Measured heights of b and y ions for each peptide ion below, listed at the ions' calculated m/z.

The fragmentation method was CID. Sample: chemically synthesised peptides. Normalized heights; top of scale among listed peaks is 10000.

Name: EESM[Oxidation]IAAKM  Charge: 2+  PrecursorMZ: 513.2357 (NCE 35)
150.0583	2057 <y(1)>
259.0925	629 <b(2)>
267.1594	152 <y(5)²⁺>
278.1533	10000 <y(2)>
346.1245	119 <b(3)>
349.1904	6035 <y(3)>
384.1931	2876 <y(7)²⁺>
420.2275	9780 <y(4)>
438.7102	4219 <b(8)²⁺>
493.1599	667 <b(4)>
533.3116	2698 <y(5)>
606.2440	559 <b(5)>
677.2811	794 <b(6)>
680.3470	548 <y(6)>
748.3182	3096 <b(7)>
767.3790	1965 <y(7)>
876.4131	2695 <b(8)>
896.4216	122 <y(8)>

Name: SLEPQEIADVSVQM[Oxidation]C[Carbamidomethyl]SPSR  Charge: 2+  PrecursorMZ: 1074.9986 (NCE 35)
359.2037	410 <y(3)>
427.2187	48 <b(4)>
446.2358	346 <y(4)>
534.2341	44 <y(9)²⁺>
555.2773	84 <b(5)>
606.2664	433 <y(5)>
641.2817	23 <y(11)²⁺>
684.3199	379 <b(6)>
733.3423	21 <y(13)²⁺>
753.3018	1318 <y(6)>
797.4039	1099 <b(7)>
797.8636	1099 <y(14)²⁺>
861.8929	327 <y(15)²⁺>
868.4411	558 <b(8)>
881.3604	2576 <y(7)>
910.4193	10000 <y(16)²⁺>
974.9406	981 <y(17)²⁺>
980.4288	1252 <y(8)>
983.4680	821 <b(9)>
1031.4827	285 <y(18)²⁺>
1067.4608	2076 <y(9)>
1082.5364	289 <b(10)>
1166.5293	1519 <y(10)>
1169.5685	419 <b(11)>
1268.6368	478 <b(12)>
1281.5562	2014 <y(11)>
1352.5933	3018 <y(12)>
1396.6954	358 <b(13)>
1465.6774	637 <y(13)>
1543.7308	180 <b(14)>
1594.7200	360 <y(14)>
1703.7615	106 <b(15)>
1722.7786	59 <y(15)>
1790.7936	331 <b(16)>
1819.8313	104 <y(16)>
1887.8463	4 <b(17)>
1974.8783	54 <b(18)>

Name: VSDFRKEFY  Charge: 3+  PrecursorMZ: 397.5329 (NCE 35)
182.0812	112 <y(1)>
187.1077	203 <b(2)>
302.1347	503 <b(3)>
303.1557	63 <b(5)²⁺>
329.1496	43 <y(2)>
371.6978	16 <y(5)²⁺>
431.7245	35 <b(7)²⁺>
445.2320	3101 <y(6)²⁺>
449.2031	78 <b(4)>
458.1922	10 <y(3)>
502.7455	2588 <y(7)²⁺>
505.2587	323 <b(8)²⁺>
546.2615	10000 <y(8)²⁺>
586.2871	10 <y(4)>
605.3042	1 <b(5)>
889.4567	2 <y(6)>

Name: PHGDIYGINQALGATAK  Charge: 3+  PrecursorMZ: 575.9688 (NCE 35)
204.0873	39 <b(4)²⁺>
218.1499	321 <y(2)>
235.1190	146 <b(2)>
280.6738	171 <y(6)²⁺>
292.1404	13 <b(3)>
316.1923	164 <y(7)²⁺>
319.1976	1715 <y(3)>
342.1610	210 <b(6)²⁺>
370.6718	1001 <b(7)²⁺>
380.2216	631 <y(8)²⁺>
390.2347	1014 <y(4)>
407.1674	161 <b(4)>
427.2138	2664 <b(8)²⁺>
437.2431	4932 <y(9)²⁺>
447.2562	8184 <y(5)>
484.2352	3254 <b(9)²⁺>
493.7851	569 <y(10)²⁺>
520.2514	875 <b(5)>
522.2958	595 <y(11)²⁺>
548.2645	6338 <b(10)²⁺>
560.3402	10000 <y(6)>
583.7831	3853 <b(11)²⁺>
603.8275	474 <y(12)²⁺>
631.3774	8032 <y(7)>
640.3251	8569 <b(12)²⁺>
660.3695	363 <y(13)²⁺>
668.8359	1470 <b(13)²⁺>
683.3148	1417 <b(6)>
704.3544	2690 <b(14)²⁺>
740.3362	4597 <b(7)>
746.3937	570 <y(15)²⁺>
754.8782	1293 <b(15)²⁺>
759.4359	2830 <y(8)>
790.3968	743 <b(16)²⁺>
814.9232	21 <y(16)²⁺>
853.4203	4312 <b(8)>
873.4789	3896 <y(9)>
967.4632	631 <b(9)>
986.5629	79 <y(10)>
1043.5844	234 <y(11)>
1095.5217	54 <b(10)>
1166.5588	160 <b(11)>
1206.6477	13 <y(12)>

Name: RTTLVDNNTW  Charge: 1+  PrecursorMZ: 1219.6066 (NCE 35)
359.2037	37 <b(3)>
472.2878	126 <b(4)>
534.2307	6 <y(4)>
571.3562	426 <b(5)>
686.3832	10000 <b(6)>
748.3260	19 <y(6)>
800.4261	217 <b(7)>
861.4101	34 <y(7)>
914.4690	274 <b(8)>
962.4578	28 <y(8)>
1015.5167	515 <b(9)>
1063.5055	38 <y(9)>

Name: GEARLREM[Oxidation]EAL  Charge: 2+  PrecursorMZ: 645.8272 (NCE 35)
187.0713	13 <b(2)>
203.1390	52 <y(2)>
258.1085	41 <b(3)>
332.1816	9 <y(3)>
342.2010	79 <b(6)²⁺>
406.7223	580 <b(7)²⁺>
414.2096	195 <b(4)>
479.2170	222 <y(4)>
480.2400	206 <b(8)²⁺>
517.2766	72 <y(8)²⁺>
527.2936	225 <b(5)>
544.7613	1580 <b(9)²⁺>
552.7952	10000 <y(9)²⁺>
580.2798	517 <b(10)²⁺>
608.2596	37 <y(5)>
617.3165	30 <y(10)²⁺>
683.3947	288 <b(6)>
764.3607	64 <y(6)>
812.4373	173 <b(7)>
877.4448	171 <y(7)>
959.4727	2 <b(8)>
1088.5153	16 <b(9)>
1104.5830	3 <y(9)>
1159.5525	7 <b(10)>

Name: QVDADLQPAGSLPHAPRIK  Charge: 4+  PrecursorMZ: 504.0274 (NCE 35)
147.1128	8 <y(1)>
171.7884	1 <y(4)³⁺>
228.1343	37 <b(2)>
257.1790	6 <y(4)²⁺>
260.1969	20 <y(2)>
273.5047	3 <y(7)³⁺>
340.2101	24 <y(9)³⁺>
343.1612	17 <b(3)>
409.7534	85 <y(7)²⁺>
414.1983	53 <b(4)>
415.2472	10000 <y(12)³⁺>
457.9334	246 <y(13)³⁺>
466.2954	44 <y(8)²⁺>
495.6281	1078 <y(14)³⁺>
513.3508	44 <y(4)>
529.2253	1409 <b(5)>
533.9704	193 <y(15)³⁺>
538.3222	484 <y(10)²⁺>
557.6494	109 <y(16)³⁺>
573.8408	292 <y(11)²⁺>
584.3879	44 <y(5)>
585.3042	42 <b(17)³⁺>
595.9917	208 <y(17)³⁺>
622.3671	7910 <y(12)²⁺>
622.9989	9375 <b(18)³⁺>
642.3093	1109 <b(6)>
686.3964	88 <y(13)²⁺>
721.4468	7 <y(6)>
742.9384	25 <y(14)²⁺>
750.8757	14 <b(15)²⁺>
770.3679	1315 <b(7)>
800.4519	13 <y(15)²⁺>
818.4995	9 <y(7)>
835.9705	2 <y(16)²⁺>
893.4839	4 <y(17)²⁺>
938.4578	4 <b(9)>
1075.6371	2 <y(10)>
1195.5953	1 <b(12)>